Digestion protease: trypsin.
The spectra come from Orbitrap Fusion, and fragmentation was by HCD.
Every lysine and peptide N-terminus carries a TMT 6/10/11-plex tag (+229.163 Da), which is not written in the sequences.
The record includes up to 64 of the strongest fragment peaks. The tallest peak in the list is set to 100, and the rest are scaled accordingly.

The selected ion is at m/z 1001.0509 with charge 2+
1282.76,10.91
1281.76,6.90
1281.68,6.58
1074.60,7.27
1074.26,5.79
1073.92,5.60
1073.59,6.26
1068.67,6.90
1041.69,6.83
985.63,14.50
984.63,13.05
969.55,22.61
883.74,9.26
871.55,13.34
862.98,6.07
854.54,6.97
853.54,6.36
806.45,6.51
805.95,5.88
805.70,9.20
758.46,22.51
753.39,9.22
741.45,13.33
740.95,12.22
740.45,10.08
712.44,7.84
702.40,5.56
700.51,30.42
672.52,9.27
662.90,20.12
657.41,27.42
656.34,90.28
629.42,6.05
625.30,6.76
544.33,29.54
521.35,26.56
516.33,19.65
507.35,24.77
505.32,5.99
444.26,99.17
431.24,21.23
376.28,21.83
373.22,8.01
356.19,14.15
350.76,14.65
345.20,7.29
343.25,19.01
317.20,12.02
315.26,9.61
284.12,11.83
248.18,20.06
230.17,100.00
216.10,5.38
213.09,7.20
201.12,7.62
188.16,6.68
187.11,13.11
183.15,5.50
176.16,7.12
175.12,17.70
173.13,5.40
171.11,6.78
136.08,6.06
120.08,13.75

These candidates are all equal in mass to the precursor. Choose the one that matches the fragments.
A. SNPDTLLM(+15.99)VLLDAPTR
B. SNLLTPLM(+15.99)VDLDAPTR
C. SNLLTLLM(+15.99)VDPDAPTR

Option: C; peptide: SNLLTLLM(+15.99)VDPDAPTR.

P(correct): 0.99
Ions assigned:
ion	m/z
y1	175.12
tag ion	230.17
PDA internal	284.12
b1	317.20
y3-NH3	356.19
y3	373.22
b2	431.24
y4	444.26
a3	516.33
b3	544.33
a4	629.42
y6	656.34
b4	657.41
b5-H2O	740.45
b5	758.46
b6-H2O	853.54
b6-H2O 13C	854.54
b6	871.55
b7	984.63
b7 13C	985.63
b10-CH4SO	1281.76